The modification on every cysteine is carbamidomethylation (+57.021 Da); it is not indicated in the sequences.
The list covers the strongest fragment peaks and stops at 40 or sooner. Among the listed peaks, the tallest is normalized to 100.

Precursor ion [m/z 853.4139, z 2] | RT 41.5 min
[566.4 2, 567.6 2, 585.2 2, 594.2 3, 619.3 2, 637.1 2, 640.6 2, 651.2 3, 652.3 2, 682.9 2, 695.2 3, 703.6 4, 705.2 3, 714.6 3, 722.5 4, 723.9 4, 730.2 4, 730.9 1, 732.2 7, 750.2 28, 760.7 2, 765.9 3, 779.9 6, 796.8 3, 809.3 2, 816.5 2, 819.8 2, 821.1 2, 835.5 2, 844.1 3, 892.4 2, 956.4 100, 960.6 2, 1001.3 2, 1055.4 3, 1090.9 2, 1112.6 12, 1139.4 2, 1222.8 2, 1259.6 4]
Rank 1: LADFFGVPEYSM(ox)SVK [secure]
Mods: oxidation on M12
Molecular formula: C79H116N16O24S
Calculated monoisotopic mass: 1704.8069 Da
Precursor mass error: +3.7 ppm
Bonds covered: 7 of 14
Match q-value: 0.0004
Interpreted peaks: [(730.2, "y6"), (956.4, "y8"), (1055.4, "y9"), (1112.6, "y10"), (1259.6, "y11"), (796.8, "y14^2"), (594.2, "b5"), (651.2, "b6"), (750.2, "b7"), (1139.4, "b10"), (732.2, "b7-18")]

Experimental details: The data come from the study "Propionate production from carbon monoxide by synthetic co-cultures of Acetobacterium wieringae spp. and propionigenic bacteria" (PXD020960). The study's record names Acetobacterium wieringae and Anaerotignum neopropionicum DSM 3847. Conditions of this sample: strain: Acetobacterium wieringae strain JM + Anaerotignum neopropionicum DSM 3847; material: cell pellet; treatment: carbon monoxide with 20 mM acetate; medium: basal medium with 1 mM formate, 0.1 g/L yeast extract, 20 mM acetate, CO/N2/CO2 (50:30:20) headspace; time: day 15; extract: SDS lysate, in-gel trypsin digest; fraction: gel slice 2. The protease here was trypsin. Setup: LTQ Orbitrap, CID. Low-resolution MS/MS; allow 0.5 m/z on fragment masses.